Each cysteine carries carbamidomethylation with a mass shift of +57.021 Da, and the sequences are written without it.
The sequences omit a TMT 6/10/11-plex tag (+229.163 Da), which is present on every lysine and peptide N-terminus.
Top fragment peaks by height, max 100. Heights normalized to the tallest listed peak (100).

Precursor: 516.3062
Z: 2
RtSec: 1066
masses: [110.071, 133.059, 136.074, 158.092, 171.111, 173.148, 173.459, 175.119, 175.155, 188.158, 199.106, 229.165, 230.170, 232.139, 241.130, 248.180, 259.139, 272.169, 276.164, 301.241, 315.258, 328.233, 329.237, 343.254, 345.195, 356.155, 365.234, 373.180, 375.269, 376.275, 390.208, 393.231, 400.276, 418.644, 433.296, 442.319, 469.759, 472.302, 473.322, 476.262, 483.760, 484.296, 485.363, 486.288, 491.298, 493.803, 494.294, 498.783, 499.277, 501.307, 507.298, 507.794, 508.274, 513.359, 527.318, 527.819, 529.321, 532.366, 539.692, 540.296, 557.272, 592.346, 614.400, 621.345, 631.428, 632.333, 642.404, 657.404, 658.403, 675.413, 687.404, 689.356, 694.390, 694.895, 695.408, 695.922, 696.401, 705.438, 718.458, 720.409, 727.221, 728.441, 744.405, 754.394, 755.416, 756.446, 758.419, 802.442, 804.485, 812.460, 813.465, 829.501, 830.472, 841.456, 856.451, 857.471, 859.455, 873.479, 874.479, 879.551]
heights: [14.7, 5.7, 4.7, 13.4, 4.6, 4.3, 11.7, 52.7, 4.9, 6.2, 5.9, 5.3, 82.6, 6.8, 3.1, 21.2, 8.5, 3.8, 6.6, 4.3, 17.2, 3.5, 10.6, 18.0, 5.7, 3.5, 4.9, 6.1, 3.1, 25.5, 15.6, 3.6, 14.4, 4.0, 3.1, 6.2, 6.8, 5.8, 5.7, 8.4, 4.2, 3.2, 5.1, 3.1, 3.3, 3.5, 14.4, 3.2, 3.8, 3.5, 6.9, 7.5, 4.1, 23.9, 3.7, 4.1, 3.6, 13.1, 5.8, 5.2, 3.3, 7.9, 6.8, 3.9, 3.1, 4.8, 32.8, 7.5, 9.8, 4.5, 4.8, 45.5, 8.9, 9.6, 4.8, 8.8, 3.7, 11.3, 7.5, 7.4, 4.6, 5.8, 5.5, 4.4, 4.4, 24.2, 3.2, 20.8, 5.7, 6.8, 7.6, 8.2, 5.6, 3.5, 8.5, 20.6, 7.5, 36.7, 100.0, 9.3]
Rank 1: IGLENTR (secure, 98%)
Mods: only the fixed ones; Error: +0.4 ppm; Backbone bonds with an ion: 6 of 6; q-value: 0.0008; Stretches of unproven order: none
Peak annotations:
  175.119 y1
  276.164 y2
  390.208 y3
  632.333 y5
  689.356 y6
  343.254 b1
  400.276 b2
  513.359 b3
  642.404 b4
  756.446 b5
  158.092 y1-NH3
  259.139 y2-NH3
  373.180 y3-NH3
  315.258 a1
  485.363 a3
  507.298 p-H2O²⁺
  507.794 p-NH3²⁺
  230.170 intact tag

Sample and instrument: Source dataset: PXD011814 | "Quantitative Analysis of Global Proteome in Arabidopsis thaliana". This one is from Arabidopsis thaliana. Liquid nitrogen grinding, urea lysis, TCA precipitation, trypsin digestion, TMT 6-plex labelling, high pH RP-HPLC into 18 fractions, nanoLC-MS/MS on Q Exactive with EASY-nLC 1000. Proteins were subjected to digestion with trypsin. Spectra were recorded on Q Exactive using HCD fragmentation.